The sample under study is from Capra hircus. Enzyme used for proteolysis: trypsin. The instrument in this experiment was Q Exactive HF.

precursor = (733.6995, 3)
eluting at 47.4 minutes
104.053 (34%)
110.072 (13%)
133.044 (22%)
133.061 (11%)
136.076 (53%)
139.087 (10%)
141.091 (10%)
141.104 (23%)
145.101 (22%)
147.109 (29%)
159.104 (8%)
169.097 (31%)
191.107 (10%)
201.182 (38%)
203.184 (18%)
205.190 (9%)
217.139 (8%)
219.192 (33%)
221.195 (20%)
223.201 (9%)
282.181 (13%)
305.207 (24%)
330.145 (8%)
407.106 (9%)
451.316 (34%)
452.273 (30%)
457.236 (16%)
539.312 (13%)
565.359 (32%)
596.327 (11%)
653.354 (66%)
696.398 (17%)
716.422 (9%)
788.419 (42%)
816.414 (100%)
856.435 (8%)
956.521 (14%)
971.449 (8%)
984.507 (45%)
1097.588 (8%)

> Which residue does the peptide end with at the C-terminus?
Lysine, symbol K.

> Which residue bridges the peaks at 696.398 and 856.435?
The residue mass of cysteine (C) with carbamidomethylation is 160.031, which matches the gap of 160.037.

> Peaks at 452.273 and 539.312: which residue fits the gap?
Here the gap is 87.039, a match for serine (S) with its residue mass of 87.032.

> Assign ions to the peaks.
104.053: imm(M)
133.044: imm(C(cam))
136.076: imm(Y)
169.097: int(PA)
282.181: int(PAL)
407.106: int(MDC[Carbamidomethyl])
451.316: y1
452.273: b1
539.312: b2
565.359: y2
596.327: b3
653.354: b4
696.398: y3
788.419: a5
816.414: b5
856.435: y4
971.449: y5
984.507: b7
1097.588: b8

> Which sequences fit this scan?
  [iTRAQ8plex]-FSGGYPALMDC[Carbamidomethyl]MNK[iTRAQ8plex]: near certain, 99%

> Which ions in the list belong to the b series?
b1, b2, b3, b4, b5, b7 and b8.

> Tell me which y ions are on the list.
y1, y2, y3, y4 and y5.